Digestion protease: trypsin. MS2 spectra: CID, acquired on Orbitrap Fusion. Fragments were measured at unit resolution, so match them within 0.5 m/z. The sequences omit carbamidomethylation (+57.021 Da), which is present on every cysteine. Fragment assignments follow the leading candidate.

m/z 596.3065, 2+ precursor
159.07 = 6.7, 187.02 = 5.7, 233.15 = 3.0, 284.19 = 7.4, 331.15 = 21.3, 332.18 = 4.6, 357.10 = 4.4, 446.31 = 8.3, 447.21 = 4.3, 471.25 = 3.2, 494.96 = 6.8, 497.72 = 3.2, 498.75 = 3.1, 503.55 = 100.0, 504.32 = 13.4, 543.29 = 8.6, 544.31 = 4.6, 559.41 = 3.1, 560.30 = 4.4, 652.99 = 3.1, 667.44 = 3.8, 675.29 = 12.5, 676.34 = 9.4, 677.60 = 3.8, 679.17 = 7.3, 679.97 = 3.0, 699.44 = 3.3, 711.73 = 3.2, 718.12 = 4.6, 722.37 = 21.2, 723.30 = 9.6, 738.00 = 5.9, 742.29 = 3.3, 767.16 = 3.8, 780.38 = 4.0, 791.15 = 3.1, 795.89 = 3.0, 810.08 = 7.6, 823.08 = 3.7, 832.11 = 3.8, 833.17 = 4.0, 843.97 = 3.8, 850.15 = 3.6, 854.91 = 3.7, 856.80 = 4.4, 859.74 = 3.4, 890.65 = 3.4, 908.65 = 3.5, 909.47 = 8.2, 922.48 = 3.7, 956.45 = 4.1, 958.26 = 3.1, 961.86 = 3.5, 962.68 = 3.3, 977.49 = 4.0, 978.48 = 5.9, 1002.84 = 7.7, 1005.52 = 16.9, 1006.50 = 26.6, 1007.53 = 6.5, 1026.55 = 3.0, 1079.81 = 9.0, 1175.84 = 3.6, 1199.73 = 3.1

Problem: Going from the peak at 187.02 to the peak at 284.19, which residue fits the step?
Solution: For a gap of 97.17, the match is proline (P), with residue mass 97.05.

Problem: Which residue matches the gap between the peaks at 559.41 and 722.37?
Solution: Spacing 162.96 -> tyrosine (Y), residue mass 163.06.

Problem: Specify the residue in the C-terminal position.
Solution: Lysine (K).

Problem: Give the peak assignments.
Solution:
331.15	y3
446.31	y4
559.41	y5
722.37	y6
1005.52	y8
503.55	y8 2+
187.02	b2
284.19	b3
723.30	y6 iso1

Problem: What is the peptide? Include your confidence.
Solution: SVPWYIDPSK
Conf.: 0.99
Other candidates: none

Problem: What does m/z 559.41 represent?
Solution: At m/z 559.41: y5, corresponding to the last 5 residues (IDPSK), charge 1+.

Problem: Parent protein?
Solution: Pre-mRNA-splicing factor SLU7 (SLU7, O95391), residues 69 to 78.

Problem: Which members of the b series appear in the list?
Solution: b2 and b3.

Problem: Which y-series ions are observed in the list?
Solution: y3, y4, y5, y6 and y8.